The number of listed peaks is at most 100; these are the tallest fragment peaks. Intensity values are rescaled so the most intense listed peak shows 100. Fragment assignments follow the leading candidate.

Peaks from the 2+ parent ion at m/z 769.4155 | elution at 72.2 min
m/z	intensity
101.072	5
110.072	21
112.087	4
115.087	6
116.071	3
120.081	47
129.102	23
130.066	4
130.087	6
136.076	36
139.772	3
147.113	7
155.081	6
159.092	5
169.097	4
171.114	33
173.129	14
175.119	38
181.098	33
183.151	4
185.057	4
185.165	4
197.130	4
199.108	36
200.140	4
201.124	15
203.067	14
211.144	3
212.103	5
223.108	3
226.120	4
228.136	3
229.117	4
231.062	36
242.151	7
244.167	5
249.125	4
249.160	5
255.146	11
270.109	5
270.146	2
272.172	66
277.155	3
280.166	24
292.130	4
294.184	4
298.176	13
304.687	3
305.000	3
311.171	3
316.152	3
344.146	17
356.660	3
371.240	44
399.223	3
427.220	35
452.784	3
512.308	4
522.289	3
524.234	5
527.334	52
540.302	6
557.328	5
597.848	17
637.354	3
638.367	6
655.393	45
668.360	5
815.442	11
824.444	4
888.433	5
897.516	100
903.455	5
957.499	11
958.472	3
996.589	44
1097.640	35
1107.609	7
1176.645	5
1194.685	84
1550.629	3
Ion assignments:
- 175.119: y1 +R
- 272.172: y2 +P
- 371.240: y3 +V
- 527.334: y5 +GV
- 655.393: y6 +Q
- 897.516: y8 +EL
- 996.589: y9 +V
- 1097.640: y10 +T
- 1194.685: y11 +P
- 597.848: y11 2+
- 231.062: b2 +DD
- 344.146: b3 +L
- 255.146: y2-NH3
- 638.367: y6-NH3
- 524.234: b5-H2O
- 203.067: a2
- 316.152: a3
- 171.114: int. PT-CO
- 173.129: int. TV-CO
- 181.098: int. PT-H2O
- 183.151: int. LP-CO
- 197.130: int. VP
- 199.108: int. PT
- 201.124: int. TV
- 211.144: int. LP
- 229.117: int. DL
- 242.151: int. LQ
- 280.166: int. PTV-H2O
- 298.176: int. PTV
- 427.220: int. DLPT
- 540.302: int. PTVEL
- 668.360: int. PTVELQ
- 101.072: immonium Q
- 112.087: immonium R-NH3
Plausible peptides:
- DDLPTVELQGVVPR - very strong
Modified residues: none
Chemical formula: C67H112N18O23
Precursor mass error: +1.1 ppm
Intensity explained: 73%
Protein: Coagulation factor XIII A chain (F13A1, P00488)
Position in protein: 25-38
Protein's organism: Homo sapiens
Order not shown by the fragments: E7-L8, G10-V11

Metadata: Sample organism: Homo sapiens. The sample: material: kidney tissue; method: LC-MS/MS, Q Exactive HF. Ions fragmented via HCD.